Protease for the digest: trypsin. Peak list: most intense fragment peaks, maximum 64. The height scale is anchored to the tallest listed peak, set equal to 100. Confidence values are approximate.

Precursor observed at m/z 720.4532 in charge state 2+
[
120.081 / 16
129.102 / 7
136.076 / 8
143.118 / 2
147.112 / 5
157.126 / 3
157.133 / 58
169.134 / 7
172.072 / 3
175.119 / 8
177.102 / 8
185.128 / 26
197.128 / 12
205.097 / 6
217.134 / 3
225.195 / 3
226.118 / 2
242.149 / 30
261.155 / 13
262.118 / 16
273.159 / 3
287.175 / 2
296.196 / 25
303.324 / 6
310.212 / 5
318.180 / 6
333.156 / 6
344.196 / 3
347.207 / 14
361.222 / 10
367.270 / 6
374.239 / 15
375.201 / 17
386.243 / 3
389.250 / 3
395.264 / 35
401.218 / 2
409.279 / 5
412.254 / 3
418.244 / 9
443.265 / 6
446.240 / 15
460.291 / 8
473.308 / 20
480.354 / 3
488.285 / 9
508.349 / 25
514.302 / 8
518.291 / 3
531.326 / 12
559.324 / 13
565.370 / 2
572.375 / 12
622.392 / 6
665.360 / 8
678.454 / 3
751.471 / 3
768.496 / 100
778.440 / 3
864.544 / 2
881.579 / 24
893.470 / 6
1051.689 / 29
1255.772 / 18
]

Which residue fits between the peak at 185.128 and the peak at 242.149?
The gap amounts to 57.021; the matching residue is glycine (G) at residue mass 57.021.

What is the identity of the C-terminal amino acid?
K (lysine).

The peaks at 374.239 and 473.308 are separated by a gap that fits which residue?
The gap equals 99.069 and corresponds to valine (V), which has a residue mass of 99.068.

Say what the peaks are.
Imm-F = 120.081; y1-H2O = 129.102; y1 = 147.112; a2 = 157.133; int. PV-CO = 169.134; int. GF-CO = 177.102; b2 = 185.128; int. PV = 197.128; int. GF = 205.097; b3 = 242.149; y2 = 261.155; int. GFG = 262.118; int. PVV = 296.196; int. IPV = 310.212; int. IGF = 318.180; y3 = 374.239; int. IGFG = 375.201; int. PVVV = 395.264; int. IPVV = 409.279; a5 = 418.244; b5 = 446.240; y4 = 473.308; int. PVVVI = 508.349; a6 = 531.326; b6 = 559.324; y5 = 572.375; int. PVVVIN = 622.392; y7-NH3 = 751.471; y7 = 768.496; y8 = 881.579; y10 = 1051.689; y12 = 1255.772

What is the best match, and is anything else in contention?
AIGFGLIPVVVINK (confidence 0.99)

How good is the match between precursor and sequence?
From the calculated m/z, 720.4529, an error of +0.5 ppm follows.

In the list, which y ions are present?
y1, y2, y3, y4, y5, y7, y8, y10 and y12.

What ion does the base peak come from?
It is y7 at m/z 768.496: the last 7 residues (PVVVINK), charge 1+.

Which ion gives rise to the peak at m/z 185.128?
The identity of the m/z 185.128 peak is b2: the first 2 residues (AI), charge 1+.